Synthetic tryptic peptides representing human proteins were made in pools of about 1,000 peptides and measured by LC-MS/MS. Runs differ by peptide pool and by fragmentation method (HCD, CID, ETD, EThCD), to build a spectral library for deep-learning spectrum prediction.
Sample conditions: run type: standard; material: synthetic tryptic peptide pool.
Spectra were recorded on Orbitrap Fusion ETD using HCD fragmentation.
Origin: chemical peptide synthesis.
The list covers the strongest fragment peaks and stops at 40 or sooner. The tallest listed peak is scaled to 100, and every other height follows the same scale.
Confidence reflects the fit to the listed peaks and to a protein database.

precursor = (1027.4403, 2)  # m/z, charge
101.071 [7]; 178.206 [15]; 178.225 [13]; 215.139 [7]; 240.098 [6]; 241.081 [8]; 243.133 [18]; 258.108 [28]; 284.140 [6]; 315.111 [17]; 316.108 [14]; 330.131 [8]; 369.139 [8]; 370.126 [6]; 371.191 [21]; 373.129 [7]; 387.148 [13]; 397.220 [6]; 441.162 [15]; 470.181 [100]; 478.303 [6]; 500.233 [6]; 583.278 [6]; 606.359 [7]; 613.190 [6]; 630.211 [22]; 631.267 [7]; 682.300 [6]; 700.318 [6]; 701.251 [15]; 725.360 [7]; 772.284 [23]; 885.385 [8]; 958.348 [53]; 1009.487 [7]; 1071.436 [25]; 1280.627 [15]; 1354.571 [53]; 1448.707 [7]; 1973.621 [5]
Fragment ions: 316.108 (y2), 373.129 (y3), 470.181 (y4), 630.211 (y5), 701.251 (y6), 772.284 (y7), 958.348 (y9), 1071.436 (y10), 1354.571 (y12), 243.133 (b2), 371.191 (b3), 500.233 (b4), 700.318 (b6), 682.300 (b6-H2O), 215.139 (a2), 240.098 (EQ-H2O internal), 258.108 (EQ internal), 284.140 (PW internal), 315.111 (C(cam)PG internal), 330.131 (EEA internal), 369.139 (EQE-H2O internal), 387.148 (EQE internal), 397.220 (PWI internal), 101.071 (imm(Q))
Call: LEQEEAPWIGEAAC(cam)PGC(cam)H
Conf.: near certain
PTMs: carbamidomethylation on C14 and carbamidomethylation on C17 | Formula: C87H128N24O30S2 | Monoisotopic mass: 2052.8670 Da | Error: -0.4 ppm | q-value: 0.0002 | Precursor neutral mass: 2052.866 Da | Termini: one end was not made by the enzyme